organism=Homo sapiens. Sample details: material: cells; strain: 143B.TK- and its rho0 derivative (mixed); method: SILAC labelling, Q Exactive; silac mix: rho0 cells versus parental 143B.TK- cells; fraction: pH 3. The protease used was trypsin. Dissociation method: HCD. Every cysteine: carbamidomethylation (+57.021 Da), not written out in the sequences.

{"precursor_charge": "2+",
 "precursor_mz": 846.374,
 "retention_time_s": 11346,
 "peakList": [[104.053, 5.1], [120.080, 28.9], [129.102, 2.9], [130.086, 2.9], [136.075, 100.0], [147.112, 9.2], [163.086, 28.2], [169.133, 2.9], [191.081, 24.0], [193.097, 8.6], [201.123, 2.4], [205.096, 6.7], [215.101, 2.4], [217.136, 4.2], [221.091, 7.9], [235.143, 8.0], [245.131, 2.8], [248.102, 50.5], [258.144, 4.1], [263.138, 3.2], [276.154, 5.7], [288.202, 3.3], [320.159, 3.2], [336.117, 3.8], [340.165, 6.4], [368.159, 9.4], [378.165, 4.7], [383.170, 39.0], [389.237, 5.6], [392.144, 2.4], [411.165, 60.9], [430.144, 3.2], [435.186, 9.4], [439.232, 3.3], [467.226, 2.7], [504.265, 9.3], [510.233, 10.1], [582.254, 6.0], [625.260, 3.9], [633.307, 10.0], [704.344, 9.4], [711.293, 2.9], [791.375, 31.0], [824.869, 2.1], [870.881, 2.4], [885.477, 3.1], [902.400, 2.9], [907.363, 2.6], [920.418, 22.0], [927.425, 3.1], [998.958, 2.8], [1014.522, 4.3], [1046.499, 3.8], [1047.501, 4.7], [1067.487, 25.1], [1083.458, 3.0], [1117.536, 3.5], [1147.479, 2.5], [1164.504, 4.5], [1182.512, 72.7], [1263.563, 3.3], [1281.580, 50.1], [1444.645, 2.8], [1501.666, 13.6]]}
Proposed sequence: (carb)-FGYVDFESAEDLEK
Probability correct: 0.99
PTMs: carbamylation on the N-terminus | Formula: C76H106N16O28 | Calculated monoisotopic mass: 1690.7362 Da | Cleavages seen: 13 of 13 | Order taken from the database: none
Fragment annotation: 147.112 = y1 | 276.154 = y2 | 389.237 = y3 | 504.265 = y4 | 633.307 = y5 | 704.344 = y6 | 791.375 = y7 | 920.418 = y8 | 1067.487 = y9 | 1182.512 = y10 | 1281.580 = y11 | 1444.645 = y12 | 1501.666 = y13 | 191.081 = b1 | 248.102 = b2 | 411.165 = b3 | 510.233 = b4 | 625.260 = b5 | 129.102 = y1-H2O | 130.086 = y1-NH3 | 258.144 = y2-H2O | 902.400 = y8-H2O | 1164.504 = y10-H2O | 1263.563 = y11-H2O | 163.086 = a1 | 383.170 = a3 | 193.097 = int GY-CO | 215.101 = int VD | 221.091 = int GY | 235.143 = int YV-CO | 263.138 = int YV | 320.159 = int GYV | 378.165 = int YVD | 392.144 = int DFE | 435.186 = int GYVD | 120.080 = immonium F | 136.075 = immonium Y